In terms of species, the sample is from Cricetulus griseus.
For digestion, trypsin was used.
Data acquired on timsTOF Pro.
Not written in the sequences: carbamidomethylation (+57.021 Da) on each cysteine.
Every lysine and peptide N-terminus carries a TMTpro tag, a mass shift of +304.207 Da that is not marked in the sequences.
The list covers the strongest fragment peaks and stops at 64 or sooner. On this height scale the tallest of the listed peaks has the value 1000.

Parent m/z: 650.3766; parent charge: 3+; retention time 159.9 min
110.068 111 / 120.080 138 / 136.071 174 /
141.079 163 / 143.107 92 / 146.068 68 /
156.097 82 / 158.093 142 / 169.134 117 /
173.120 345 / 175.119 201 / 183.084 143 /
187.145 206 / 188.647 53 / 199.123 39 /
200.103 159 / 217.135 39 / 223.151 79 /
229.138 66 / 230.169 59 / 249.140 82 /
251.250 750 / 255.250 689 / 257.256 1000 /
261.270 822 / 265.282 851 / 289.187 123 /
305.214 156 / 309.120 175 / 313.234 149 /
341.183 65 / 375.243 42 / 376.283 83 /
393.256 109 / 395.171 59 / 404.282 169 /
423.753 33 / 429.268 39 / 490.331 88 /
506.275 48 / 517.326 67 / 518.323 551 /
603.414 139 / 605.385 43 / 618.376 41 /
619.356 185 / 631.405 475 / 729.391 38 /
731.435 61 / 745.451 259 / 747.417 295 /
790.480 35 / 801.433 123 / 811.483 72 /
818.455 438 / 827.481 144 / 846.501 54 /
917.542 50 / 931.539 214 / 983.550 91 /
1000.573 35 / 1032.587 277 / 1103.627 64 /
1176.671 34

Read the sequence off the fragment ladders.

With a charge of 3+, the precursor at m/z 650.3766 amounts to 1948.108 Da as a neutral molecule.

y series, C-terminal end first, starting from the mass of water plus a proton (19.018):
y1 175.119: +156.101 = R
y(n) 506.275: +331.156 = residues not identified by this step
y(n) 619.356: +113.081 = L/I
y(n) 747.417: +128.061 = Q
y(n) 818.455: +71.038 = A
y(n) 931.539: +113.084 = L/I
y(n) 1032.587: +101.048 = T
y(n) 1103.627: +71.040 = A
Step from the last y ion to MH+: 845.49 = residues not identified by this step

Reading the b ions from the N-terminus, with a proton (1.007) as the start:
b1 404.282: +403.275 = V with the terminal +304.21
b2 518.323: +114.041 = N
b3 631.405: +113.082 = L/I
b4 745.451: +114.046 = N
b5 846.501: +101.050 = T
b6 917.542: +71.041 = A

These steps get as far as VNLNTATLAQL{331.156}R, leaving the gaps open. I and L are not distinguished.

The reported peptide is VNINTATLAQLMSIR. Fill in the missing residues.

MSI accounts for the 331.156 gap (calc. 331.157).
The peptide's calculated mass is 1948.110 Da.

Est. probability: 99%
Annotation: 518.323: b2, 631.405: b3, 818.455: y7, 747.417: y6, 1032.587: y9, 745.451: b4, 931.539: y8, 175.119: y1, 619.356: y5, 404.282: b1, 305.214: cleaved tag, 158.093: y1-NH3, 603.414: a3, 801.433: y7-NH3, 490.331: a2, 1103.627: y10, 846.501: b5, 917.542: b6, 506.275: y4, 1000.573: b7-H2O